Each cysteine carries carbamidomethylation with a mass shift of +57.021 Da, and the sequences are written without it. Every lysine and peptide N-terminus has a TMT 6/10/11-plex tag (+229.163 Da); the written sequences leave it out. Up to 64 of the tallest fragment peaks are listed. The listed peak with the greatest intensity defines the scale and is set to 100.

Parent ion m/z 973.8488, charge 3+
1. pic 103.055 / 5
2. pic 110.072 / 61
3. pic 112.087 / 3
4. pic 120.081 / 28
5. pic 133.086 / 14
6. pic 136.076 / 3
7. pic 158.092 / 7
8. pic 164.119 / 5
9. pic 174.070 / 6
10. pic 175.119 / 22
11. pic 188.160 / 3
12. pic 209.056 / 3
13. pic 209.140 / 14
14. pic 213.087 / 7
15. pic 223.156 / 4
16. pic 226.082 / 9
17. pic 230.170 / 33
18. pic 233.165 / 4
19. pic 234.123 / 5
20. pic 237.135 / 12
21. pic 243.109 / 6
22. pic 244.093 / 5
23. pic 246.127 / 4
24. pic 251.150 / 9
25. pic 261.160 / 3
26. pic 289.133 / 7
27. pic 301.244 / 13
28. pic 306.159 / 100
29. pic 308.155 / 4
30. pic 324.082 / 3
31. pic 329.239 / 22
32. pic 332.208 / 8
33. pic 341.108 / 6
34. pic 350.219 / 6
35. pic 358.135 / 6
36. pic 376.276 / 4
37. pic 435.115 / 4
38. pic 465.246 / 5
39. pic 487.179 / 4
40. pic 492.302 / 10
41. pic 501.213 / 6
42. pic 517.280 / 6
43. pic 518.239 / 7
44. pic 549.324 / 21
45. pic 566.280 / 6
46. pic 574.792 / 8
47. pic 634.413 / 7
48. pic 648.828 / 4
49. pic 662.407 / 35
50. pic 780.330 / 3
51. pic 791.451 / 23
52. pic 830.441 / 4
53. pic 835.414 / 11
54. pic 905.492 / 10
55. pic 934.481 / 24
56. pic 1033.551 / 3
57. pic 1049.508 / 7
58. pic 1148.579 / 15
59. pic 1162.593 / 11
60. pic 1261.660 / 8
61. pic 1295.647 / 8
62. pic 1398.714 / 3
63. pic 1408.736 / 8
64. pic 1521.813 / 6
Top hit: VYGIENQDFLLHVLDVGFLPDMR [99%]
Mods: only the fixed ones
Chemical formula: C132[13C]4H208N31[15N]O37S
Calculated mass: 2918.5203 Da
Backbone bonds with an ion: 19 of 22
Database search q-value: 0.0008
Protein match: Ryanodine receptor 1 (Ryr1, E9PZQ0)
Taxon: Mus musculus
Residues the ladder does not order: G17-L19, P20-D21
Interpreted peaks: 306.159: y2, 110.072: imm H, 662.407: b4, 230.170: intact tag, 120.081: imm F, 934.481: y8, 791.451: b5, 329.239: b1, 175.119: y1, 549.324: b3, 1148.579: b8, 209.140: int HV-CO, 301.244: a1, 237.135: int HV, 835.414: y7, 1162.593: y10, 492.302: b2, 905.492: b6, 226.082: int EN-H2O, 251.150: int LH, 1295.647: b9, 1261.660: y11, 1408.736: b10, 518.239: y4, 634.413: a4, 158.092: y1-NH3, 289.133: y2-NH3, 213.087: int PD, 1049.508: y9, 501.213: y4-NH3, 1521.813: b11, 243.109: int NQ, 350.219: int LHV, 358.135: int NQD, 244.093: int EN, 465.246: int HVLD, 223.156: int LH-CO, 233.165: int FL-CO, 487.179: int ENQD, 261.160: int FL, 136.076: imm Y, 112.087: imm R-NH3, 1033.551: b7, 1398.714: y12

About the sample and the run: organism=Mus musculus. Conditions of this sample: strain: C57BL/6 background; material: tibialis anterior muscle; health: mixed: healthy and Duchenne muscular dystrophy models; time: 80 weeks of age; multiplexed genotypes: wild type, mdx, mdx52 (3 mice each); fraction: IEF fraction 25. Digested with trypsin. Recorded with HCD fragmentation (instrument: Q Exactive).